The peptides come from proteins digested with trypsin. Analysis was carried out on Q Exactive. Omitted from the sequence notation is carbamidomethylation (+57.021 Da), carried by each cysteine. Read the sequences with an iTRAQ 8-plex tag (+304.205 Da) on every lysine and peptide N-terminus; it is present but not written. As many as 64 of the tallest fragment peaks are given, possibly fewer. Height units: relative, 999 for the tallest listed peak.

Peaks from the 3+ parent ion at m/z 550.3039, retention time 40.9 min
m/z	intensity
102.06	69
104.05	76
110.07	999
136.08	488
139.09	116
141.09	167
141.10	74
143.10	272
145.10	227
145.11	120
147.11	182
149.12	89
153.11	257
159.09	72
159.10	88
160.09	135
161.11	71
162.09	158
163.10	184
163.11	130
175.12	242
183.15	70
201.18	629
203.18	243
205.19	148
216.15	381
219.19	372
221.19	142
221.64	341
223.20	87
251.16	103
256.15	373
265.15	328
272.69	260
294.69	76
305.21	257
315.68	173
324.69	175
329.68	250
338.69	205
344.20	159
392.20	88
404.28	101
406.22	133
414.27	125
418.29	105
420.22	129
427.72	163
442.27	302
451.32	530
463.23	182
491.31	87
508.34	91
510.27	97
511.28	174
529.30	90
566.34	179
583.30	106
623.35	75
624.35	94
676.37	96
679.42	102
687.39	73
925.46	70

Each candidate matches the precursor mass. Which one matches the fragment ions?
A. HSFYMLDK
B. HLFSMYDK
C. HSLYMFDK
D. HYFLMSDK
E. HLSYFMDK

Final answer: A, HSFYMLDK. b and y ions matched in the spectrum: 10 for A, 4 for B, 6 for C, 4 for D and 4 for E.

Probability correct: 99%
Fragment annotation:
* 104.05 = imm. M
* 110.07 = imm. H
* 136.08 = imm. Y
* 221.64 = b1²⁺
* 256.15 = b2-H2O²⁺
* 265.15 = b2²⁺
* 305.21 = tag ion
* 329.68 = b3-H2O²⁺
* 338.69 = b3²⁺
* 414.27 = a1
* 420.22 = b4²⁺
* 442.27 = b1
* 451.32 = y1
* 529.30 = b2
* 566.34 = y2
* 676.37 = b3
* 679.42 = y3